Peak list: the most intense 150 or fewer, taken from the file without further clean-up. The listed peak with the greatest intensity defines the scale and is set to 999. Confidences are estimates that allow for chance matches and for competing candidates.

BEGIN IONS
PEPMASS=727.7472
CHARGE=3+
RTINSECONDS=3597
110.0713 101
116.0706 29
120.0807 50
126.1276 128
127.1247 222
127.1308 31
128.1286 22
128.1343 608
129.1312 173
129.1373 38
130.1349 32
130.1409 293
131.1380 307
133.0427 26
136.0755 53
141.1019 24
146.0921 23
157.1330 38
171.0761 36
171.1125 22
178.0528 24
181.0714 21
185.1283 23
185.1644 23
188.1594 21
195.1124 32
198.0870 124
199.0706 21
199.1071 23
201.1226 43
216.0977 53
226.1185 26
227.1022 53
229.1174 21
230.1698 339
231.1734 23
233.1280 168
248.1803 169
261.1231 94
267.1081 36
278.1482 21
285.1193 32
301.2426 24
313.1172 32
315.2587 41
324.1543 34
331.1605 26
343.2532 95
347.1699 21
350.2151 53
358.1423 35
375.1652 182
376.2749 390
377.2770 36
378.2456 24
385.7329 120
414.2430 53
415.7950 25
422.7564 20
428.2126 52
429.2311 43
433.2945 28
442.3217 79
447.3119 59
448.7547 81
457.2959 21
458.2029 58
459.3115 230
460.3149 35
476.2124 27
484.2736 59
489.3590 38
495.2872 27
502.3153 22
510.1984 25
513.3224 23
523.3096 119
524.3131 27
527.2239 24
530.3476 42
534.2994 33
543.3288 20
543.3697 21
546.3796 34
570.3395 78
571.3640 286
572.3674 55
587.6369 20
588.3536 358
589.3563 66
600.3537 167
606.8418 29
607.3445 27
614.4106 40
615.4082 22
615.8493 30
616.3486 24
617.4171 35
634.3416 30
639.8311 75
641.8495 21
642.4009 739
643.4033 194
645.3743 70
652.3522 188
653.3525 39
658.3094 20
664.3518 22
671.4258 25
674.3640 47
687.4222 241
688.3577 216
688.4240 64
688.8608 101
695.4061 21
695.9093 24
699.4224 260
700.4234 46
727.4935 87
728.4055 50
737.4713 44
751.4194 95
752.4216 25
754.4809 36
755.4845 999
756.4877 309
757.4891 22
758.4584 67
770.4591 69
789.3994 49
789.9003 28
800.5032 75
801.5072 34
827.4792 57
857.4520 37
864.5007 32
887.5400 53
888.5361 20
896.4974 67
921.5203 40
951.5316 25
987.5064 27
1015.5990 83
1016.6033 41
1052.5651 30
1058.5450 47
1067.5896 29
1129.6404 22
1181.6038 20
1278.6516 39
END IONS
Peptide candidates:
- (tmt)-LVEALPYNTSLVEM(ox)K(tmt)	99%
Monoisotopic mass: 2180.2168 Da
Precursor error: +1.3 ppm
Share of listed intensity explained: 63%
Bond coverage: 13 of 14
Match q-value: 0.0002
Source protein: Tropomodulin-1 (TMOD1, P28289)
Position in protein: 272-286
Order not fixed by the main ion series: P6-Y7
What each peak is:
b5+ 755.4845
b4+ 642.4009
reporter 128.1343
y1+ 376.2749
y3-CH4SO+ 588.3536
tag ion 230.1698
b5+ M+1 756.4877
reporter 131.1380
reporter 130.1409
b3+ 571.3640
y4-CH4SO+ 687.4222
y2-CH4SO+ 459.3115
reporter 127.1247
b4+ M+1 643.4033
y3+ 652.3522
int(PYN) 375.1652
reporter 129.1312
reporter 126.1276
y2+ 523.3096
y4+ 751.4194
b1+ 343.2532
a5+ 727.4935
b7+ 1015.5990
b2+ 442.3217
y5-CH4SO+ 800.5032
y3-CH4SO+ M+1 589.3563
y4-CH4SO+ M+1 688.4240
b3+ M+1 572.3674
Y immonium 136.0755
y6-CH4SO+ 887.5400
b5-H2O+ 737.4713
int(SLVE) 429.2311
b7+ M+1 1016.6033
a1+ 315.2587
y3+ M+1 653.3525
reporter 129.1373
y1+ M+1 377.2770
y2-CH4SO+ M+1 460.3149
y5-CH4SO+ M+1 801.5072
reporter 130.1349
y5+ 864.5007
reporter 127.1308
y3-H2O+ 634.3416
y2+ M+1 524.3131
int(PYNT) 476.2124
y4+ M+1 752.4216
y6+ 951.5316
tag ion M+1 231.1734
b8+ 1129.6404
reporter 128.1286
b5+ M+2 757.4891
a3+ 543.3697
y6-CH4SO+ M+1 888.5361

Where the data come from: The digest was prepared with trypsin.